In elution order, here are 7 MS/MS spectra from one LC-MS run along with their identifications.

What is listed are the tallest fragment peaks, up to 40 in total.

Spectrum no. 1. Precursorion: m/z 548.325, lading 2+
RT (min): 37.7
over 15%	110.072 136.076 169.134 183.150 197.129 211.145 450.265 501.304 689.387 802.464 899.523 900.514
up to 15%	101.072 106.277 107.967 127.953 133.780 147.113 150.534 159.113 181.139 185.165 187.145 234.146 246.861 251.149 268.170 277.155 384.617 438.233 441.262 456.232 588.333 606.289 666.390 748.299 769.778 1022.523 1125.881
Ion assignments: 147.113: y1, 234.146: y2, 501.304: y5, 588.333: y6, 689.387: y7, 802.464: y8, 899.523: y9, 450.265: y9(2+), 197.129: b2, 441.262: y9-18(2+), 169.134: a2, 183.150: int PI-28, 211.145: int PI
Hits:
1. PVPITSPAVSK - 0.99
PTMs: none; Species: Homo sapiens; Measured neutral mass: 1094.635 Da; Residues whose order the peaks leave open: P1-V2, P7-V9

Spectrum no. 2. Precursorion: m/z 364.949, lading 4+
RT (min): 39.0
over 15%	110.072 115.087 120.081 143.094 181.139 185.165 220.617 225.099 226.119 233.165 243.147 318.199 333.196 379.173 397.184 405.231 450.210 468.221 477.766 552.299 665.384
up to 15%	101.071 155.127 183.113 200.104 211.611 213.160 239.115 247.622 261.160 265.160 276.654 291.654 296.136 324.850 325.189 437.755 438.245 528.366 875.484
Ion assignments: 181.139: y1, 318.199: y2, 405.231: y3, 552.299: y4, 276.654: y4(2+), 665.384: y5, 333.196: y5(2+), 296.136: b3, 397.184: b4, 468.221: b5, 875.484: y7-17, 437.755: y7-18(2+), 438.245: y7-17(2+), 379.173: b4-18, 450.210: b5-18, 185.165: int VL-28, 213.160: int VL, 225.099: int SH, 226.119: int PQ, 233.165: int LF-28, 239.115: int HT, 261.160: int LF, 325.189: int PQV, 101.071: Q immonium, 110.072: H immonium, 120.081: F immonium
Hits:
1. ASHTAPQVLFSHR(+6) - 0.99
PTMs: a heavy SILAC label on R13; Species: Homo sapiens; Measured neutral mass: 1455.767 Da; Residues whose order the peaks leave open: A1-H3, P6-V8

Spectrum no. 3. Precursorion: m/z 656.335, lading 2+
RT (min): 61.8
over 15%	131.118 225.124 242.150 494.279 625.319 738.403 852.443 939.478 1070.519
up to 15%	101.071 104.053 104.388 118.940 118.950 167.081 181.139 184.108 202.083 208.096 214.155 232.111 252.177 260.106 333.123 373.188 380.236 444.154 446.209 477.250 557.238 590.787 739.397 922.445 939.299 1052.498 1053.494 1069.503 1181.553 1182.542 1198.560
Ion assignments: 181.139: y1, 252.177: y2, 380.236: y3, 494.279: y4, 625.319: y5, 738.403: y6, 852.443: y7, 939.478: y8, 1070.519: y9, 242.150: b2, 373.188: b3, 477.250: y4-17, 922.445: y8-17, 1053.494: y9-17, 1181.553: y10-17, 590.787: y10-18(2+), 225.124: b2-17, 557.238: b5-17, 214.155: a2, 202.083: int SN, 232.111: int QM-28, 260.106: int QM, 333.123: int MSN, 446.209: int MSNL, 101.071: Q immonium, 104.053: M immonium
Hits:
1. IQMSNLMNQAR(+6) - 0.99
PTMs: a heavy SILAC label on R11; Species: Homo sapiens; Measured neutral mass: 1310.655 Da; Residues whose order the peaks leave open: I1-Q2

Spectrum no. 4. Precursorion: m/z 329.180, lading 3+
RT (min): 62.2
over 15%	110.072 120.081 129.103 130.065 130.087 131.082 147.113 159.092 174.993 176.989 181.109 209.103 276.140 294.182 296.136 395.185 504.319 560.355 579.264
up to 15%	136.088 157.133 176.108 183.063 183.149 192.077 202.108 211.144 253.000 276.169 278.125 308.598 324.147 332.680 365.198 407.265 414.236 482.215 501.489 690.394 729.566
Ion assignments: 147.113: y1, 294.182: y2, 407.265: y3, 504.319: y4, 690.394: y5, 414.236: y6(2+), 296.136: b3, 482.215: b4, 579.264: b5, 129.103: y1-18, 130.087: y1-17, 276.169: y2-18, 278.125: b3-18, 131.082: a2, 181.109: int AH-28, 183.149: int PI-28, 209.103: int AH, 211.144: int PI, 324.147: int HW, 395.185: int AHW, 110.072: H immonium, 120.081: F immonium, 159.092: W immonium
Hits:
1. SAHWPIFK - 0.99
PTMs: none; Species: Homo sapiens; Measured neutral mass: 984.518 Da; Residues whose order the peaks leave open: S1-A2

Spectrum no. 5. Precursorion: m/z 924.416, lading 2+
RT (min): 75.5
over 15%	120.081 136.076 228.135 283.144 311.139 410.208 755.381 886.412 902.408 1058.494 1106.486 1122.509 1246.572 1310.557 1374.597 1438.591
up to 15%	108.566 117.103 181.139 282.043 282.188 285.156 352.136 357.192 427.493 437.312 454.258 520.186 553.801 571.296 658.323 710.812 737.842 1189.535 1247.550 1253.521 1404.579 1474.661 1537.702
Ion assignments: 181.139: y1, 282.188: y2, 571.296: y5, 658.323: y6, 755.381: y7, 902.408: y8, 1122.509: y10, 1253.521: y11, 1310.557: y12, 1537.702: y14, 311.139: b2, 410.208: b3, 1246.572: y12-64, 710.812: y13-18(2+), 283.144: a2, 228.135: int VQ, 285.156: int VQG, 120.081: F immonium, 136.076: Y immonium
Hits:
1. YFVQGMGYM(ox)PSASMTR(+6) - 0.98
PTMs: oxidation on M9 and a heavy SILAC label on R16; Species: Homo sapiens; Measured neutral mass: 1846.817 Da; Residues whose order the peaks leave open: Y1-F2, G7-Y8, A12-M14

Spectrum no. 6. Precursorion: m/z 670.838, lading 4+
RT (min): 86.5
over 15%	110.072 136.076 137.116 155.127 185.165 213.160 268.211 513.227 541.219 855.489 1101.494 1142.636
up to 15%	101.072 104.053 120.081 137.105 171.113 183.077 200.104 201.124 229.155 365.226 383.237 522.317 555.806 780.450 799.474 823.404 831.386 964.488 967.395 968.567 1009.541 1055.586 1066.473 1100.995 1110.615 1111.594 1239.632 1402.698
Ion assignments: 155.127: y1, 268.211: y2, 383.237: y3, 780.450: y6, 1110.615: y9, 555.806: y9(2+), 1239.632: y10, 1402.698: y11, 964.488: y18(2+), 823.404: y23(3+), 213.160: b2, 137.116: y1-18, 365.226: y3-18, 185.165: a2, 101.072: Q immonium, 104.053: M immonium, 110.072: H immonium, 120.081: F immonium, 136.076: Y immonium
Hits:
1. LVSGMQHPGSAGGVYETTQHFIDIK(+8) - 0.90
PTMs: a heavy SILAC label on K25; Species: Homo sapiens; Measured neutral mass: 2679.323 Da; Residues whose order the peaks leave open: L1-V2, S3-H7, P8-V14, T17-Q19, H20-I22

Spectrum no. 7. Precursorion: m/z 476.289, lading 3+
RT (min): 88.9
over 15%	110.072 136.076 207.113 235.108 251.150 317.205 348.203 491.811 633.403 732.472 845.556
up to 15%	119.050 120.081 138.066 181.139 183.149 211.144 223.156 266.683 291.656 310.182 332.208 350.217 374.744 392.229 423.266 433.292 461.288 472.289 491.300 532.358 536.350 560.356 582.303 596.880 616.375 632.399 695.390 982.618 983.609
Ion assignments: 181.139: y1, 310.182: y2, 423.266: y3, 536.350: y4, 633.403: y5, 317.205: y5(2+), 732.472: y6, 845.556: y7, 982.618: y8, 491.811: y8(2+), 596.880: y10(2+), 632.399: y11(2+), 235.108: b2, 582.303: b5, 291.656: b5(2+), 695.390: b6, 616.375: y5-17, 207.113: a2, 183.149: int PL-28, 211.144: int PL, 223.156: int LH-28, 251.150: int LH, 348.203: int PLH, 350.217: int HLV, 461.288: int PLHL, 560.356: int PLHLV, 110.072: H immonium, 136.076: Y immonium
Hits:
1. YAPLHLVPLIER(+6) - 0.99
PTMs: a heavy SILAC label on R12; Measured neutral mass: 1425.845 Da; Residues whose order the peaks leave open: P3-L4

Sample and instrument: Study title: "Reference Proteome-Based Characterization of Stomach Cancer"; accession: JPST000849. Species of origin: Homo sapiens. The sample: strain: SNU-1; material: cells; health: stomach cancer; fraction: fraction 7. Protease: trypsin. These are HCD spectra acquired on Q Exactive.